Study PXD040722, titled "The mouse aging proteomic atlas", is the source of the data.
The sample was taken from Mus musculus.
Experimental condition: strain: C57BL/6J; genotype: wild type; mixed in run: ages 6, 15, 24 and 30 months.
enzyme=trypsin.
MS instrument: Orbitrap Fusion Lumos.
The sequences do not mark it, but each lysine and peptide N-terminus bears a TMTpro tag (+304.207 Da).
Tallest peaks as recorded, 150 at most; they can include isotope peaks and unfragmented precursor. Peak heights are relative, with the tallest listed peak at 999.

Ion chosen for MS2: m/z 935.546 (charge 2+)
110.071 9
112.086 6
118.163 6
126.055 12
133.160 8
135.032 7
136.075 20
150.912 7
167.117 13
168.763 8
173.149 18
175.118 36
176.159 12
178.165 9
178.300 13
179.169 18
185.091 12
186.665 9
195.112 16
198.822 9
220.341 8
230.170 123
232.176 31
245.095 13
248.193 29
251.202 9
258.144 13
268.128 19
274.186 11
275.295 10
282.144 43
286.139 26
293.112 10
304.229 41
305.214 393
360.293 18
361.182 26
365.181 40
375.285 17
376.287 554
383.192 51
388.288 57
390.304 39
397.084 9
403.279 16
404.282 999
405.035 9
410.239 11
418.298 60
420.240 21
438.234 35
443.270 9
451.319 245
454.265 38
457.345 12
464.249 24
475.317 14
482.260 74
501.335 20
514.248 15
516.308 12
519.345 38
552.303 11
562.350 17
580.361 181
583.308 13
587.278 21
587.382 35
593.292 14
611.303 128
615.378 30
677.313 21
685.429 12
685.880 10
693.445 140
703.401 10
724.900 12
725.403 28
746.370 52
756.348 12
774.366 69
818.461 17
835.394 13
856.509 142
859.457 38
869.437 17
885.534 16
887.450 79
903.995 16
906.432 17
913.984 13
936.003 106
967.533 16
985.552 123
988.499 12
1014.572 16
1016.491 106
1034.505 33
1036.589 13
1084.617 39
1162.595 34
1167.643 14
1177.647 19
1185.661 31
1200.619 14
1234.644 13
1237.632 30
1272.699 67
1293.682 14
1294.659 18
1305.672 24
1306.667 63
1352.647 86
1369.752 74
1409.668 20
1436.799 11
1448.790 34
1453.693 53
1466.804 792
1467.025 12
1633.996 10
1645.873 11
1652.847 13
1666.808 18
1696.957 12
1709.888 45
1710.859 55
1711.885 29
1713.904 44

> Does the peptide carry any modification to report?
No modifications to list.

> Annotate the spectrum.
136.075 -> imm(Y), 167.117 -> internal PP-CO, 185.091 -> internal PS, 195.112 -> internal PP, 268.128 -> internal PST-H2O, 282.144 -> internal PPS, 286.139 -> internal PST, 293.112 -> internal EY, 305.214 -> intact tag, 376.287 -> a(1)+, 383.192 -> internal PPST, 404.282 -> b(1)+, 451.319 -> y(1)+, 482.260 -> internal PPSTV, 501.335 -> b(2)+, 514.248 -> internal PSTVE, 562.350 -> y(2)-H2O+, 580.361 -> y(2)+, 611.303 -> internal PPSTVE, 677.313 -> internal PSTVEY, 693.445 -> y(3)+, 724.900 -> y(10)-H2O++, 856.509 -> y(4)+, 885.534 -> b(6)+, 967.533 -> y(5)-H2O+, 985.552 -> y(5)+, 1014.572 -> b(7)+, 1084.617 -> y(6)+, 1177.647 -> b(8)+, 1185.661 -> y(7)+, 1272.699 -> y(8)+, 1369.752 -> y(9)+, 1448.790 -> y(10)-H2O+, 1466.804 -> y(10)+

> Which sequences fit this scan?
VPPSTVEYLEK, 99%

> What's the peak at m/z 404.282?
Ion: b(1)+. m/z: 404.282. Corresponds to the first residue (V), charge 1+.

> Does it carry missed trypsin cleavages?
Missed sites: 0.

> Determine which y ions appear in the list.
y1, y2, y3, y4, y5, y6, y7, y8, y9 and y10.

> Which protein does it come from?
Mth938 domain-containing protein (Aamdc, Q8R0P4), residues 77 to 87.